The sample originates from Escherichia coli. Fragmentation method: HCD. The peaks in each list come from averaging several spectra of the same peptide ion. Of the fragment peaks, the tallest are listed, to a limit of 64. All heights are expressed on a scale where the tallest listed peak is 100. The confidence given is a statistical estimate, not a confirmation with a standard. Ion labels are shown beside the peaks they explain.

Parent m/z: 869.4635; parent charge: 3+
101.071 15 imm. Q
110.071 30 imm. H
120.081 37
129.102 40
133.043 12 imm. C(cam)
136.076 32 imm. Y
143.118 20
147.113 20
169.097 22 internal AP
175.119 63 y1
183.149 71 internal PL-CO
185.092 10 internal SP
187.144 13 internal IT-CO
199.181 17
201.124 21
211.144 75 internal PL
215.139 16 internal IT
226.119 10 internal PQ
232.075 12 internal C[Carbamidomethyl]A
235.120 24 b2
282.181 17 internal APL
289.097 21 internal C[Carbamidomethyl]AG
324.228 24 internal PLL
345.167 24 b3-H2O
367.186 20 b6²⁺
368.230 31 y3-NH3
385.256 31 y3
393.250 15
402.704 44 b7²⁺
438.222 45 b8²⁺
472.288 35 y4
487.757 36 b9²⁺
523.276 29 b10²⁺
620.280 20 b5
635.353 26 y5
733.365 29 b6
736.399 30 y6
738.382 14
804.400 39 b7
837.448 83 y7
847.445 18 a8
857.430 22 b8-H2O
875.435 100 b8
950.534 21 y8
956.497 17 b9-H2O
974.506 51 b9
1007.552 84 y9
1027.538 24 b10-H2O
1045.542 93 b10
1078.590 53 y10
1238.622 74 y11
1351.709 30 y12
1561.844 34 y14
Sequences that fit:
1. HPQEQLAAVAPLLC[Carbamidomethyl]AGITTYSPLR: 0.99
Monoisotopic mass: 2605.3686 Da | Intensity explained: 90% | Bonds covered: 18 of 23 | Residues whose order the peaks leave open: H1-P2, Q3-Q5, P11-L12, P22-L23